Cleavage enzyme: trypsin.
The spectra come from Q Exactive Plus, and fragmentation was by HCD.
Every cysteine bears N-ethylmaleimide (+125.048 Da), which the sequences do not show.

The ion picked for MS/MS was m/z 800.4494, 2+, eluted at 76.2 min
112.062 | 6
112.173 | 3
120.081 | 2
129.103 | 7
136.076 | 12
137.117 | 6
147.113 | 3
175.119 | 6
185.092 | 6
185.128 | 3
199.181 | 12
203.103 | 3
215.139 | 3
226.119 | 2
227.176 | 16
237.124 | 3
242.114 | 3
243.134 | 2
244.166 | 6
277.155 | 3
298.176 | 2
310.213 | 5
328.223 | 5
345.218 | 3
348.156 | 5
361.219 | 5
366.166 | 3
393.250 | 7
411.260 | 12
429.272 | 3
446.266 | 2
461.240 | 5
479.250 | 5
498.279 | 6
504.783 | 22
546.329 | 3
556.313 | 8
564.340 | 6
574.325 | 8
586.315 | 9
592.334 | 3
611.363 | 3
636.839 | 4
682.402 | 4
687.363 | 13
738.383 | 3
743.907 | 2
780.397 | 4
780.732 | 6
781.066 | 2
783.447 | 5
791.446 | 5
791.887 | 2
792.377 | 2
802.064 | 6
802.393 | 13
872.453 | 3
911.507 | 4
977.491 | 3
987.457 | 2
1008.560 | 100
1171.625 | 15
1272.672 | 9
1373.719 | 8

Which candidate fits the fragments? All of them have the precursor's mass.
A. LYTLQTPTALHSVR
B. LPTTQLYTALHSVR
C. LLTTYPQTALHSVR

Answer: C
A count of matched b and y ions gives 8 for A, 7 for B and 20 for C.

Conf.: 99%
Peak labels:
1008.560,y9
504.783,y9^2
227.176,b2
1171.625,y10
687.363,y12^2
411.260,b4-18
136.076,Y immonium
199.181,a2
1272.672,y11
586.315,y10^2
574.325,b5-18
1373.719,y12
175.119,y1
185.092,int. TT-18
498.279,y4
564.340,a5
328.223,b3
479.250,int. LTTY
348.156,int. TTY-18
783.447,y7
361.219,y3
791.446,precursor-18^2
310.213,b3-18
682.402,y6
911.507,y8
636.839,y11^2
215.139,int. LT
185.128,int. AL
611.363,y5
366.166,int. TTY
592.334,b5
203.103,int. TT
429.272,b4
743.907,y13^2
226.119,int. PQ